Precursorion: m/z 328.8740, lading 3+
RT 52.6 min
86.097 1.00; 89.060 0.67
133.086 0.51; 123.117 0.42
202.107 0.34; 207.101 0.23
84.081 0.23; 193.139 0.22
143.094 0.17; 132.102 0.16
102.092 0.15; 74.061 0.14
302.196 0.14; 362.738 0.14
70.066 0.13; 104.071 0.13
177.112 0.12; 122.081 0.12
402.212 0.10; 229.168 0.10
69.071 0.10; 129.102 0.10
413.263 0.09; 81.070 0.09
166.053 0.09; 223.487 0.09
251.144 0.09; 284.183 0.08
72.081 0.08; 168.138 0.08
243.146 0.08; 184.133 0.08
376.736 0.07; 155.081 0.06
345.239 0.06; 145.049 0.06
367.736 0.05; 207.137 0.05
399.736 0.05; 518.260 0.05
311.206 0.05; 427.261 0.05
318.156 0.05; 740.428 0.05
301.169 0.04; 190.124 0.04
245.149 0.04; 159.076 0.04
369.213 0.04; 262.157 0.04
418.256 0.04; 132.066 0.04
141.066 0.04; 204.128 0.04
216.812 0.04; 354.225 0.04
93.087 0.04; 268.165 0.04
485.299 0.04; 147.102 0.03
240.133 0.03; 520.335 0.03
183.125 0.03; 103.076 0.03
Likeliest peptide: KEKVPGITI (prob. 80%)
Matched peaks:
132.102: y1
485.299: b4
376.736: b7²⁺
427.261: b8²⁺
240.133: b2-H2O
369.213: b3-NH3
367.736: b7-H2O²⁺
418.256: b8-H2O²⁺
268.165: PGI internal
70.066: imm. P
72.081: imm. V
74.061: imm. T
84.081: imm. K-NH3
86.097: imm. L/I

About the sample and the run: The biological source of the sample is Homo sapiens. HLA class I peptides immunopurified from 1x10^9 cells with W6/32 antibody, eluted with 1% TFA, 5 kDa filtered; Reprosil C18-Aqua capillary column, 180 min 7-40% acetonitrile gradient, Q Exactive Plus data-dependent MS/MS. Sample conditions: strain: HMy2.C1R transfected with HLA-B*40:02; material: B lymphoblastoid cells; extract: HLA class I-bound peptides (W6/32 immunoaffinity, acid elution). The peptides were analyzed without enzymatic digestion. How were the ions fragmented? By HCD.